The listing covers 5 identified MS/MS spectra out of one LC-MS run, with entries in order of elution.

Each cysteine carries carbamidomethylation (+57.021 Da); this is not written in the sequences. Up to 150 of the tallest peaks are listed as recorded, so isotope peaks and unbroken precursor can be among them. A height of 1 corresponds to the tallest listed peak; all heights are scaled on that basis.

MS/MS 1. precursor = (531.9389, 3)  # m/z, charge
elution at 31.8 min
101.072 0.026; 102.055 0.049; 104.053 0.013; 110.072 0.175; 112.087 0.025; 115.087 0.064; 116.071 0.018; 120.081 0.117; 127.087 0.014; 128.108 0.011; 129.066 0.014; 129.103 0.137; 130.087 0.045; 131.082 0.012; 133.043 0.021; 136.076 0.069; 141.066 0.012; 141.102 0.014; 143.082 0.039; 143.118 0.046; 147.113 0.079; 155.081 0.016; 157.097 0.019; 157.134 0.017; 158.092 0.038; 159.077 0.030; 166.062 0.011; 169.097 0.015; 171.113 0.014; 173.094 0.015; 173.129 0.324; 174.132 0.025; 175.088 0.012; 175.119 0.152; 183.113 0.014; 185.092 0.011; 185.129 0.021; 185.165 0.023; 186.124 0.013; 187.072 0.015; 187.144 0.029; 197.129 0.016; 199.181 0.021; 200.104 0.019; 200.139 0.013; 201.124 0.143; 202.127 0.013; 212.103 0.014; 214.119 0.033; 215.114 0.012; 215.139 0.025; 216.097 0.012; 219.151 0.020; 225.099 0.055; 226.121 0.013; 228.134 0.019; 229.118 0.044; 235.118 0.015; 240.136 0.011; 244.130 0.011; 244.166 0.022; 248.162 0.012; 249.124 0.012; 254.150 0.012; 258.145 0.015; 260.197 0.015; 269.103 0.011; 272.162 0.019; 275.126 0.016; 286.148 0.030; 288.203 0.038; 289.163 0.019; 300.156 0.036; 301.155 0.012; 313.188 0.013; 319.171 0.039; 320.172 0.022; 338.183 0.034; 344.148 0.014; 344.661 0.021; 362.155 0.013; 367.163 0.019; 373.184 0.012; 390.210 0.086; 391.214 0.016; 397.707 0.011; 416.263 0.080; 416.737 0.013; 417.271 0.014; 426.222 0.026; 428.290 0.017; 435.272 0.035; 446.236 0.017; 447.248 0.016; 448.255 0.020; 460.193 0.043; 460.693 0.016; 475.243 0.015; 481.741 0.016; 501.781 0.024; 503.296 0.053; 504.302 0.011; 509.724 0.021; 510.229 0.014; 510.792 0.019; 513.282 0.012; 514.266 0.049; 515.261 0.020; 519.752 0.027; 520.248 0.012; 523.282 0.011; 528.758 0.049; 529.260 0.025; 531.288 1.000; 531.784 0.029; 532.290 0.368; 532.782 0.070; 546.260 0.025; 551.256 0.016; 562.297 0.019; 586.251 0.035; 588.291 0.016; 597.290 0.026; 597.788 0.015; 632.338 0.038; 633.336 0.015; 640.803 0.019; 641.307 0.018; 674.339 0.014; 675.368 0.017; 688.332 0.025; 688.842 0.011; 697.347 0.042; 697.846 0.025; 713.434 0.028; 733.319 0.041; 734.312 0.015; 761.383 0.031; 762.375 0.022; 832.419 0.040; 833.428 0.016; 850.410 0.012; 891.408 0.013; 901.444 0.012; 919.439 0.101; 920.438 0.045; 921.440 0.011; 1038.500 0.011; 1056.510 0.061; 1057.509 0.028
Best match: SLLSHHSAQ(deam)ELAGSR
Confidence: 99%
Molecular formula: C66H108N22O24
Precursor mass error: +2.6 ppm
Bonds covered: 12 of 14
Annotation: int. AG-CO at 101.072; immonium E at 102.055; immonium H at 110.072; immonium R-NH3 at 112.087; int. AG at 129.066; int. SA-CO at 131.082; int. SA-H2O at 141.066; int. LA-CO at 157.134; y1-NH3 at 158.092; int. SA at 159.077; a2 at 173.129; a2 isotope at 174.132; y1 at 175.119; b2-H2O at 183.113; int. LA at 185.129; b2 at 201.124; b2 isotope at 202.127; int. AGS at 216.097; int. SH at 225.099; int. HH at 275.126; y3 at 319.171; b6++ at 338.183; y4-NH3 at 373.184; y4 at 390.210; y4 isotope at 391.214; int. LSHH at 475.243; b9++ at 481.741; y5 at 503.296; y5 isotope at 504.302; y10-H2O++ at 519.752; y10++ at 528.758; y10++ isotope at 529.260; b10++ at 546.260; y11++ at 597.290; y11++ isotope at 597.788; y6 at 632.338; y6 isotope at 633.336; y12++ at 640.803; y12++ isotope at 641.307; y13++ at 697.347; y13++ isotope at 697.846; y7 at 761.383; y8 at 832.419; y8 isotope at 833.428; y9-H2O at 901.444; y10-H2O at 1038.500; y10 at 1056.510; y10 isotope at 1057.509

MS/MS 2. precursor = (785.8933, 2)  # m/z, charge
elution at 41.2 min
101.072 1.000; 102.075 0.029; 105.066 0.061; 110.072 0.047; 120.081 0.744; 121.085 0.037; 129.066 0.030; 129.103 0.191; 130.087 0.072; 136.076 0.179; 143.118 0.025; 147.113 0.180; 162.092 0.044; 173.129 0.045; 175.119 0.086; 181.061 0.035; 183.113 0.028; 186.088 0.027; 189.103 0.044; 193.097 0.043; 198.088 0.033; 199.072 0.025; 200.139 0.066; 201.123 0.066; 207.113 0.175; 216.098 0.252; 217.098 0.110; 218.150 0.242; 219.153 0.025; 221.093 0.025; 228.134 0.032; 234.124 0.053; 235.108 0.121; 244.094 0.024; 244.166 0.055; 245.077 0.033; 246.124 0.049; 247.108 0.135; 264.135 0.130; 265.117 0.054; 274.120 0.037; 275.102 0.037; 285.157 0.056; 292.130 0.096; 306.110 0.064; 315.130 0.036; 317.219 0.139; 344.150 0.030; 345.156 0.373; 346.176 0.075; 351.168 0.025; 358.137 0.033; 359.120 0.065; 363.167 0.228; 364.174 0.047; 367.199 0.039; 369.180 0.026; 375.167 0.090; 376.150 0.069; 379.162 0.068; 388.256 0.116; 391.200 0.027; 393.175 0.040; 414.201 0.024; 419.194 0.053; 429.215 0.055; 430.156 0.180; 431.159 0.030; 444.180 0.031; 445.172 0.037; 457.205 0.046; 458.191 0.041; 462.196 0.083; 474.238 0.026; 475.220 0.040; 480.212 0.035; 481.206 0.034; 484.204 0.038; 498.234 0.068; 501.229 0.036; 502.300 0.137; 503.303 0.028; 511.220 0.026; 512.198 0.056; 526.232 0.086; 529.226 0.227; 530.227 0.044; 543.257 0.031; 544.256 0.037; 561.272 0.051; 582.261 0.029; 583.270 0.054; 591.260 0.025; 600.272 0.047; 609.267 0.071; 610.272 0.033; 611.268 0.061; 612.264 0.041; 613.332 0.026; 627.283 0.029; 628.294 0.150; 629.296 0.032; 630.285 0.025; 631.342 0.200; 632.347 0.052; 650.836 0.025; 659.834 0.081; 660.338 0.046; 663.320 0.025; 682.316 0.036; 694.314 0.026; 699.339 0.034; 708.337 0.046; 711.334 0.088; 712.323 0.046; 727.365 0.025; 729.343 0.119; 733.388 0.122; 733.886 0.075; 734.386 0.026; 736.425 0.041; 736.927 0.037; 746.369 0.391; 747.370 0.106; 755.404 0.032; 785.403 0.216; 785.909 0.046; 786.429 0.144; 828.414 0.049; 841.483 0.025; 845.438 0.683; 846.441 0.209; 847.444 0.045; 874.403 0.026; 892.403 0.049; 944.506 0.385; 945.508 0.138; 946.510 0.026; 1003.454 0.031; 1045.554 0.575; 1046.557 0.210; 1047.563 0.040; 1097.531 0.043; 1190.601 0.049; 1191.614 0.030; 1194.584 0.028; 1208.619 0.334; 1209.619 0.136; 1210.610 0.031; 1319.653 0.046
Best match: FSQYTVVDENAVAK
Confidence: 99%
Molecular formula: C70H107N17O24
Precursor mass error: +2.9 ppm
Bonds covered: 12 of 13
Annotation: immonium Q at 101.072; immonium Q isotope at 102.075; immonium F at 120.081; immonium F isotope at 121.085; y1-H2O at 129.103; y1-NH3 at 130.087; immonium Y at 136.076; y1 at 147.113; int. NA at 186.088; int. SQ-H2O at 198.088; y2-H2O at 200.139; y2-NH3 at 201.123; a2 at 207.113; int. SQ at 216.098; b2-H2O at 217.098; y2 at 218.150; y2 isotope at 219.153; b2 at 235.108; int. EN at 244.094; int. DE at 245.077; int. YT-H2O at 247.108; int. QY-CO at 264.135; int. YT at 265.117; int. NAV at 285.157; int. QY at 292.130; int. ENA at 315.130; y3 at 317.219; b3-H2O at 345.156; int. DEN at 359.120; b3 at 363.167; int. QYT-H2O at 375.167; int. SQY at 379.162; y4 at 388.256; int. QYT at 393.175; int. ENAV at 414.201; int. DENA at 430.156; int. DENA isotope at 431.159; int. VDEN at 458.191; int. SQYT at 480.212; a4 at 498.234; y5 at 502.300; y5 isotope at 503.303; b4 at 526.232; b5-H2O at 609.267; b5-H2O isotope at 610.272; y6-H2O at 613.332; b5 at 627.283; y6 at 631.342; y6 isotope at 632.347; y12-H2O++ at 659.834; y12-H2O++ isotope at 660.338; b6-H2O at 708.337; y7-NH3 at 729.343; y7 at 746.369; y7 isotope at 747.370; y8-NH3 at 828.414; y8 at 845.438; y8 isotope at 846.441; y8 2nd isotope at 847.444; y9 at 944.506; y9 isotope at 945.508; y9 2nd isotope at 946.510; y10 at 1045.554; y10 isotope at 1046.557; y10 2nd isotope at 1047.563; y11-H2O at 1190.601; y11-H2O isotope at 1191.614; y11 at 1208.619; y11 isotope at 1209.619; y12-NH3 at 1319.653

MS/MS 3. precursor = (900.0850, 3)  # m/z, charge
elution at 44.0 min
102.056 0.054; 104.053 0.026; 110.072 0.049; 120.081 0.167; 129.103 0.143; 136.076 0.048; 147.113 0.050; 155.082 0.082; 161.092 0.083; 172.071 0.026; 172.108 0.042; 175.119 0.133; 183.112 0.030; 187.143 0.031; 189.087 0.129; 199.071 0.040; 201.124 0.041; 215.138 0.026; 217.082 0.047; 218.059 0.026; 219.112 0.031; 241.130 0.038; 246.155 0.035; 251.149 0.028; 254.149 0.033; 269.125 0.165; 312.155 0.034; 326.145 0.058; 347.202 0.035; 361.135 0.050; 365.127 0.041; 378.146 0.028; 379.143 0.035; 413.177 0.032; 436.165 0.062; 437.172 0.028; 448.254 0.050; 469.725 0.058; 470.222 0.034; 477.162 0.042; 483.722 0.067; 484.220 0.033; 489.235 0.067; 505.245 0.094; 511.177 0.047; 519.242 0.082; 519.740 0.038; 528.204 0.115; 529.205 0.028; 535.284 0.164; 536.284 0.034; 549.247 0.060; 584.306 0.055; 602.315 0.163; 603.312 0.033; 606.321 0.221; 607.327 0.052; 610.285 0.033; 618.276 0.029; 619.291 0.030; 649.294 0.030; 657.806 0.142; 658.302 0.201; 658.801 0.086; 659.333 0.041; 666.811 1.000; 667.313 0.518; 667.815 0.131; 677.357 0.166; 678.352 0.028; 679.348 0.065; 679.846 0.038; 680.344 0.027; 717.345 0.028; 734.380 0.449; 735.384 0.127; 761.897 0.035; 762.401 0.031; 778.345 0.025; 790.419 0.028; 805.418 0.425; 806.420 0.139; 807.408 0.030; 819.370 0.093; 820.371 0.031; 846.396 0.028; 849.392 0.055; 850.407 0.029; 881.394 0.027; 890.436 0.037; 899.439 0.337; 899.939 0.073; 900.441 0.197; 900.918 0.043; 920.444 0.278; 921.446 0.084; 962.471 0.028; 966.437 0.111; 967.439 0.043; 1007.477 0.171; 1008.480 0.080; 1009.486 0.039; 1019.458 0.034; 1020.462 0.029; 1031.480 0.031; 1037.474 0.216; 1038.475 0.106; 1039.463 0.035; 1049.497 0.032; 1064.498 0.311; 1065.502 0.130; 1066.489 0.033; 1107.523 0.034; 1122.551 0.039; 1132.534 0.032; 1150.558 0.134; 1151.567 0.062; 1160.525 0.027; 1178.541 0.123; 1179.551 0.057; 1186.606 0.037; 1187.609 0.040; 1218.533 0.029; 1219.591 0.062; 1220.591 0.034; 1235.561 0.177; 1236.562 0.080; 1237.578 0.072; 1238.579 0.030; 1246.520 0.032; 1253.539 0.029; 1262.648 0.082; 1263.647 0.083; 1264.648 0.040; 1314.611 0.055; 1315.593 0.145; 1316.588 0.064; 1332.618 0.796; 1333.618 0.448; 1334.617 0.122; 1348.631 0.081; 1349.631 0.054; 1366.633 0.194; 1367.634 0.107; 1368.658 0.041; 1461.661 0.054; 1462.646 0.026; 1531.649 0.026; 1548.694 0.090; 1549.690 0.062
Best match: TSGDKIGCFALSEPGNGSDAGAASTTAR
Confidence: 99%
Molecular formula: C109H176N34O44S
Precursor mass error: +1.2 ppm
Bonds covered: 25 of 27
Annotation: immonium E at 102.056; immonium F at 120.081; int. PG at 155.082; a2 at 161.092; int. GN at 172.071; y1 at 175.119; int. LS-H2O at 183.112; b2 at 189.087; int. SE-H2O at 199.071; int. LS at 201.124; int. SE at 217.082; int. GC at 218.059; int. FA at 219.112; y2 at 246.155; int. PGN at 269.125; int. PGNG at 326.145; y3 at 347.202; b4 at 361.135; int. GCF at 365.127; int. CFA at 379.143; int. PGNGS at 413.177; int. GCFA at 436.165; int. GCFA isotope at 437.172; y4 at 448.254; b9++ at 483.722; b9++ isotope at 484.220; b5 at 489.235; b10++ at 519.242; b10++ isotope at 519.740; int. PGNGSD at 528.204; int. PGNGSD isotope at 529.205; y5 at 535.284; y5 isotope at 536.284; b6-H2O at 584.306; b6 at 602.315; y6 at 606.321; y6 isotope at 607.327; y15-H2O++ at 657.806; y15-NH3++ at 658.302; y15-NH3++ isotope at 658.801; b7 at 659.333; y15++ at 666.811; y15++ isotope at 667.313; y15++ 2nd isotope at 667.815; y7 at 677.357; y8 at 734.380; y8 isotope at 735.384; y9 at 805.418; y9 isotope at 806.420; b8 at 819.370; b8 isotope at 820.371; b17++ at 846.396; b18-NH3++ at 881.394; y10 at 920.444; y10 isotope at 921.446; b9 at 966.437; b9 isotope at 967.439; y11 at 1007.477; y11 isotope at 1008.480; y11 2nd isotope at 1009.486; b10-H2O at 1019.458; b10-H2O isotope at 1020.462; b10 at 1037.474; b10 isotope at 1038.475; y12 at 1064.498; y12 isotope at 1065.502; b11 at 1150.558; b11 isotope at 1151.567; y13-H2O at 1160.525; y13 at 1178.541; y13 isotope at 1179.551; y14-NH3 at 1218.533; y14 at 1235.561; y14 isotope at 1236.562; y15-H2O at 1314.611; y15-NH3 at 1315.593; y15-NH3 isotope at 1316.588; y15 at 1332.618; y15 isotope at 1333.618; y15 2nd isotope at 1334.617; b13-H2O at 1348.631; precursor++ at 1349.631; b13 at 1366.633; b13 isotope at 1367.634; y16 at 1461.661; y17 at 1548.694; y17 isotope at 1549.690

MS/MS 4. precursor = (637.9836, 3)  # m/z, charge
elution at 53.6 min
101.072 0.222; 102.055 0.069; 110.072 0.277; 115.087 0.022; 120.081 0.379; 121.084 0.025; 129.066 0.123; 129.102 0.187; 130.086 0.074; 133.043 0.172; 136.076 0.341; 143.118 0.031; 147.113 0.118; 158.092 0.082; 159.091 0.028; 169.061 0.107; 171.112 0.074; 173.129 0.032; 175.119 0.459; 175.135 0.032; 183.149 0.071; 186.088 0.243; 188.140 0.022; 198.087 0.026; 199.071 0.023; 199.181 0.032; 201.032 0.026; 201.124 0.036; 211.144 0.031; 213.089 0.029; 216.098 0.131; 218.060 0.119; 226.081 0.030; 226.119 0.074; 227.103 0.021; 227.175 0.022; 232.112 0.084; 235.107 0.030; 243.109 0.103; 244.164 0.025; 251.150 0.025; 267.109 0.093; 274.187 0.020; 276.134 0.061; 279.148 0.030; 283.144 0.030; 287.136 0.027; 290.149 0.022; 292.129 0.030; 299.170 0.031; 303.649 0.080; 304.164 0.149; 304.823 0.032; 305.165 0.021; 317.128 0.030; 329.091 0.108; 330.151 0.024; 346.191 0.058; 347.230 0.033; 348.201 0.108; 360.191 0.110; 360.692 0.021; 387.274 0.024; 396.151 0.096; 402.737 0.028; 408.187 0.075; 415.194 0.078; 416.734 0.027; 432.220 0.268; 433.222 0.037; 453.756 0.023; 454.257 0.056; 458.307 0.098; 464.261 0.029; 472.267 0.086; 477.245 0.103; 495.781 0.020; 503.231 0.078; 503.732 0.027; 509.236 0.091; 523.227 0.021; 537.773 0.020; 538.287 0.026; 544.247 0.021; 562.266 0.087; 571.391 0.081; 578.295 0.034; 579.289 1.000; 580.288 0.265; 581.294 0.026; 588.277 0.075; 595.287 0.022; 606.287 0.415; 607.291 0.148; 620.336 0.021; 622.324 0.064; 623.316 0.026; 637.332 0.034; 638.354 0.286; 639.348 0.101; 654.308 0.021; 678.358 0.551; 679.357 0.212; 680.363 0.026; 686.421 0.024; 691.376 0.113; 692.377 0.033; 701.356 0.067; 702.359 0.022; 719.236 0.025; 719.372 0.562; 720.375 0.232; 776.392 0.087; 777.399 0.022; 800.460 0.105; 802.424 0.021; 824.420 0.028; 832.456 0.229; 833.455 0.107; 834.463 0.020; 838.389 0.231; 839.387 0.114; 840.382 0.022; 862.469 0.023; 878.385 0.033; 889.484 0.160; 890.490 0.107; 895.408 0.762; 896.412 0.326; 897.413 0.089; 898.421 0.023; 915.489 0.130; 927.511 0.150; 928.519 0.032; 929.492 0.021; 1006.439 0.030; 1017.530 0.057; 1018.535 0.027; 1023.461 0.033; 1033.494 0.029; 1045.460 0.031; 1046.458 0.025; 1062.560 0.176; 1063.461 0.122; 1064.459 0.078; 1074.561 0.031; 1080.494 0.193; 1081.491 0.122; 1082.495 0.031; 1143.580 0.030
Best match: PLHEELLGQGCVFQER
Confidence: 99%
Molecular formula: C83H130N24O26S
Precursor mass error: -1.0 ppm
Bonds covered: 14 of 15
Annotation: immonium Q at 101.072; immonium E at 102.055; immonium H at 110.072; immonium F at 120.081; immonium F isotope at 121.084; immonium C(cam) at 133.043; int. LG-CO at 143.118; y1-NH3 at 158.092; int. LG at 171.112; y1 at 175.119; a2 at 183.149; int. GQ at 186.088; int. LL-CO at 199.181; b2 at 211.144; int. GC at 218.060; int. LL at 227.175; int. GQG at 243.109; int. LH at 251.150; int. HE at 267.109; int. FQ at 276.134; y2-NH3 at 287.136; y4++ at 290.149; int. LGQ at 299.170; b5++ at 303.649; y2 at 304.164; y2 isotope at 305.165; int. GCV at 317.128; b3 at 348.201; b6++ at 360.191; b6++ isotope at 360.692; int. HEE at 396.151; y3-NH3 at 415.194; b7++ at 416.734; y3 at 432.220; y3 isotope at 433.222; b4 at 477.245; y8-H2O++ at 503.231; y8-H2O++ isotope at 503.732; int. LHEE at 509.236; y4-NH3 at 562.266; a5 at 578.295; y4 at 579.289; y4 isotope at 580.288; y4 2nd isotope at 581.294; b5-H2O at 588.277; b5 at 606.287; b5 isotope at 607.291; y5 at 678.358; y5 isotope at 679.357; y5 2nd isotope at 680.363; a6 at 691.376; a6 isotope at 692.377; b6-H2O at 701.356; b6-H2O isotope at 702.359; b6 at 719.372; b6 isotope at 720.375; b7 at 832.456; b7 isotope at 833.455; b7 2nd isotope at 834.463; y6 at 838.389; y6 isotope at 839.387; y7-NH3 at 878.385; b8 at 889.484; b8 isotope at 890.490; y7 at 895.408; y7 isotope at 896.412; y7 2nd isotope at 897.413; y7 3rd isotope at 898.421; y8-NH3 at 1006.439; b9 at 1017.530; b9 isotope at 1018.535; y8 at 1023.461; y9-NH3 at 1063.461; y9-NH3 isotope at 1064.459; b10 at 1074.561; y9 at 1080.494; y9 isotope at 1081.491; y9 2nd isotope at 1082.495

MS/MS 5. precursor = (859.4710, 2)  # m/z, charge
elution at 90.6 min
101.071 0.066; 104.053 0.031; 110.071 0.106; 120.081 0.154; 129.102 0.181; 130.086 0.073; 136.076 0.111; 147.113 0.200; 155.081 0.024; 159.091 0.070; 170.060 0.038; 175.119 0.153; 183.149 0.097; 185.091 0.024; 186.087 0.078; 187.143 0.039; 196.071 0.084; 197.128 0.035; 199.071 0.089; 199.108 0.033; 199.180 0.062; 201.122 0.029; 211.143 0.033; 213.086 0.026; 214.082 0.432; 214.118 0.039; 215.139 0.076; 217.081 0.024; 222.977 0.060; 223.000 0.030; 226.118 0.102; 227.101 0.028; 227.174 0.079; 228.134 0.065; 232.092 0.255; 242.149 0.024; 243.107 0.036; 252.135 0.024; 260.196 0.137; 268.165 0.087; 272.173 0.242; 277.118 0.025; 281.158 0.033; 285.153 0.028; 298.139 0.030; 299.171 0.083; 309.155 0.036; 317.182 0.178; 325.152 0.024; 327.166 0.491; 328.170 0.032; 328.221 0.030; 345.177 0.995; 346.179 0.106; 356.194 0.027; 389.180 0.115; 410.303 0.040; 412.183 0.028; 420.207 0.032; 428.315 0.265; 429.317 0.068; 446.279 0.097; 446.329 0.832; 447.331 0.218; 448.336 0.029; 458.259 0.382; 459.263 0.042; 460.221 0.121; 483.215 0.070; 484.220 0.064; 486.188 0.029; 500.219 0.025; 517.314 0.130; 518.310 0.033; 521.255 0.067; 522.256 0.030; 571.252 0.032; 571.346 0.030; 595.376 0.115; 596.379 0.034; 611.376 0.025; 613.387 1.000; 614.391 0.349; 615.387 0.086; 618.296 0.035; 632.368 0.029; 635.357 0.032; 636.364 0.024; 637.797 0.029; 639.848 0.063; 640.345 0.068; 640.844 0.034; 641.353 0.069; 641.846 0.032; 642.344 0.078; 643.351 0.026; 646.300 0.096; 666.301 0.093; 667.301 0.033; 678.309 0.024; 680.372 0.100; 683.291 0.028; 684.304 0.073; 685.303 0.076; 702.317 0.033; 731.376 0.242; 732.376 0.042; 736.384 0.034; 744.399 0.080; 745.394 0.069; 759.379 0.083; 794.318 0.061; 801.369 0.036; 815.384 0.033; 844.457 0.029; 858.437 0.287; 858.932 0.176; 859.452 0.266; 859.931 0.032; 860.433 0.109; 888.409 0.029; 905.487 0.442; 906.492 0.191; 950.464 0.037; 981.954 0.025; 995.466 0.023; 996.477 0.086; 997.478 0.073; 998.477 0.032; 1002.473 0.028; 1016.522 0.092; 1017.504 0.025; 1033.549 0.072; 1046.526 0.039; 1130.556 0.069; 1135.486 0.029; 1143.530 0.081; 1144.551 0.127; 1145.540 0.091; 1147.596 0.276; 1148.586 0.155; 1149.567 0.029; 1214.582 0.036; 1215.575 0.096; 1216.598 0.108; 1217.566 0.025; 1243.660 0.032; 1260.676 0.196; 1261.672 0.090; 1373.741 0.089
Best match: (carb)-STLLINQPQYAWLK
Confidence: 99%
Molecular formula: C80H124N20O22
Precursor mass error: +4.4 ppm
Bonds covered: 11 of 13
Annotation: immonium Q at 101.071; y1-H2O at 129.102; y1-NH3 at 130.086; immonium Y at 136.076; y1 at 147.113; immonium W at 159.091; int. TL-CO at 187.143; int. TL-H2O at 197.128; int. LL-CO at 199.180; b2-H2O at 214.082; int. TL at 215.139; int. QP at 226.118; int. LL at 227.174; int. IN at 228.134; b2 at 232.092; int. NQ at 243.107; y2 at 260.196; a3 at 317.182; b3-H2O at 327.166; b3-H2O isotope at 328.170; int. TLL at 328.221; b3 at 345.177; b3 isotope at 346.179; int. INQ at 356.194; int. PQY at 389.180; y3 at 446.279; b4 at 458.259; b4 isotope at 459.263; int. PQYA at 460.221; y4 at 517.314; b5 at 571.346; int. PQYAW at 646.300; y5 at 680.372; int. PQYAWL at 759.379; y7 at 905.487; y7 isotope at 906.492; y8-NH3 at 1016.522; y8 at 1033.549; y9-NH3 at 1130.556; y9 at 1147.596; y10-NH3 at 1243.660; y10 at 1260.676; y10 isotope at 1261.672; y11 at 1373.741

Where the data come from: The sample material stems from Homo sapiens. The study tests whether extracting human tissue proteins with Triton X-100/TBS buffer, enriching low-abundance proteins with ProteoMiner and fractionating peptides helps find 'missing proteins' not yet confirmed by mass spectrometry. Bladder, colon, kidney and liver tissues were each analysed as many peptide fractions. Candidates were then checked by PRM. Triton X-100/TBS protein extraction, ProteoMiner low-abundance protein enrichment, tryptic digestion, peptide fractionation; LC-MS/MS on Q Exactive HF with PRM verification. Recorded for this sample: material: liver tissue; method: LC-MS/MS, Q Exactive HF. For these spectra the fragmentation method was HCD.